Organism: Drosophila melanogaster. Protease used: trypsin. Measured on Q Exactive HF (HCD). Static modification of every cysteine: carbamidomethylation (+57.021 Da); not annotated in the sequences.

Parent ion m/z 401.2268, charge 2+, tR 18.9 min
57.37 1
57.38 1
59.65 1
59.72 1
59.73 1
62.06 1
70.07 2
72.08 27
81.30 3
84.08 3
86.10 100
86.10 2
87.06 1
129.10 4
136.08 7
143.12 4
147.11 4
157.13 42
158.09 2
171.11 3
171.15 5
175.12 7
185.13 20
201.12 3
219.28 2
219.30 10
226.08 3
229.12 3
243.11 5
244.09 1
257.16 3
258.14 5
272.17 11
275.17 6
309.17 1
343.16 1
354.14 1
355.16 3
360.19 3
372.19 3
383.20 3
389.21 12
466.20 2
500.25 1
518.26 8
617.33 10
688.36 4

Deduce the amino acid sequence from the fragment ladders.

At charge 2+, a precursor m/z of 401.2268 gives a neutral mass of 800.439 Da.

y ladder, starting at 19.018 for water plus a proton, read from the C-terminus:
y1 147.11: +128.09 = K
y2 275.17: +128.06 = Q
y3 389.21: +114.04 = N
y4 518.26: +129.05 = E
y5 617.33: +99.07 = V
y6 688.36: +71.03 = A
How far from the last y ion to MH+? 113.09 = L/I

The matched peptide reads LAVENQK and has a calculated mass of 800.439 Da. The steps do not tell L from I, so the letters chosen there are not shown by the ladders.

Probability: 0.99
Ions assigned: y1 at 147.11; y2 at 275.17; y3 at 389.21; y4 at 518.26; y5 at 617.33; y5^2 at 309.17; y6 at 688.36; b2 at 185.13; y1-H2O at 129.10; y2-H2O at 257.16; y2-NH3 at 258.14; y3-NH3 at 372.19; y4-H2O at 500.25; a2 at 157.13; int. AV-CO at 143.12; int. AV at 171.11; int. VE-CO at 201.12; int. EN-H2O at 226.08; int. VE at 229.12; int. NQ at 243.11; int. EN at 244.09; int. VEN at 343.16; imm V at 72.08; imm K-NH3 at 84.08; imm L/I at 86.10; imm N at 87.06